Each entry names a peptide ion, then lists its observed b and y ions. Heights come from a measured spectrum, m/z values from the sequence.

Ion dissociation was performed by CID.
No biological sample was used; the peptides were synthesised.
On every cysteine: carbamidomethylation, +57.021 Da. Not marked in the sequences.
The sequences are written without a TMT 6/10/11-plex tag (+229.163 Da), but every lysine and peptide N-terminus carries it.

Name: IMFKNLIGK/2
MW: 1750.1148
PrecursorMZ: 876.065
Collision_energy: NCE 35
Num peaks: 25
330.236 1 y4++
343.254 52 b1
376.276 51 y1
387.258 5 y5++
433.297 95 y2
474.295 37 b2
489.814 10 b4++
546.381 67 y3
546.836 19 b5++
565.887 9 y6++
603.378 44 b6++
621.363 25 b3
639.421 24 y7++
659.465 59 y4
688.430 21 b8++
704.941 100 y8++
773.508 67 y5
978.621 50 b4
1092.664 52 b5
1130.766 40 y6
1205.748 63 b6
1277.835 47 y7
1318.832 94 b7
1375.854 38 b8
1408.875 78 y8

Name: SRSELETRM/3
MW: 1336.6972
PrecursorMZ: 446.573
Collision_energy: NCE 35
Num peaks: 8
237.155 9 b2++
345.193 35 b4++
401.735 13 b5++
407.207 39 y3
466.256 100 b6++
516.780 9 b7++
536.250 17 y4
649.334 17 y5

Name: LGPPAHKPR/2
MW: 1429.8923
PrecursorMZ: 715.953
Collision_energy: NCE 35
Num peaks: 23
272.172 11 y2
343.254 49 b1
383.748 4 y4++
400.276 54 b2
401.742 9 b6++
419.266 3 y5++
467.793 12 y6++
497.328 8 b3
516.319 33 y7++
544.830 51 y8++
580.371 39 b7++
594.381 1 b4
628.898 15 b8++
629.430 34 y3
665.418 20 b5
766.489 20 y4
802.477 18 b6
837.526 7 y5
934.578 35 y6
1031.631 71 y7
1088.653 100 y8
1159.735 12 b7
1256.788 11 b8

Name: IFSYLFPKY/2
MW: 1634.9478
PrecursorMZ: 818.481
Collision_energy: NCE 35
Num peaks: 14
343.254 19 b1
490.323 16 b2
539.339 5 y2
577.355 17 b3
636.392 100 y3
727.944 40 b8++
740.418 32 b4
783.460 47 y4
853.502 55 b5
896.544 22 y5
1000.570 58 b6
1059.608 14 y6
1146.640 20 y7
1293.708 32 y8